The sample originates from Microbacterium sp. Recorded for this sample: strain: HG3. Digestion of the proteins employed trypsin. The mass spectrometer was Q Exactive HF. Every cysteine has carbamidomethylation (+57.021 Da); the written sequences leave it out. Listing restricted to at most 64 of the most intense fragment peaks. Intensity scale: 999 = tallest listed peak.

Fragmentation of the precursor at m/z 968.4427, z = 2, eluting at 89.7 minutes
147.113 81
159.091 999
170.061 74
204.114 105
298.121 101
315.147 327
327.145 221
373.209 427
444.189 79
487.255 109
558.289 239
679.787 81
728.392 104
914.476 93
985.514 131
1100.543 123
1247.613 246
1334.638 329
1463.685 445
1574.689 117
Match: ASWQESFDAWAVANPEK
How sure: 90%
Close rivals: none in contention
Modified residues: none
Error: -4.7 ppm
Cleavages seen: 11 of 16
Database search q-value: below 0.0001
Precursor neutral mass: 1934.871 Da
Annotated peaks: y1+ (147.113); imm W (159.091); internal WQ (315.147); b3-H2O+ (327.145); y3+ (373.209); internal WQE (444.189); y4+ (487.255); y5+ (558.289); y7+ (728.392); y8+ (914.476); y9+ (985.514); y10+ (1100.543); y11+ (1247.613); y12+ (1334.638); y13+ (1463.685)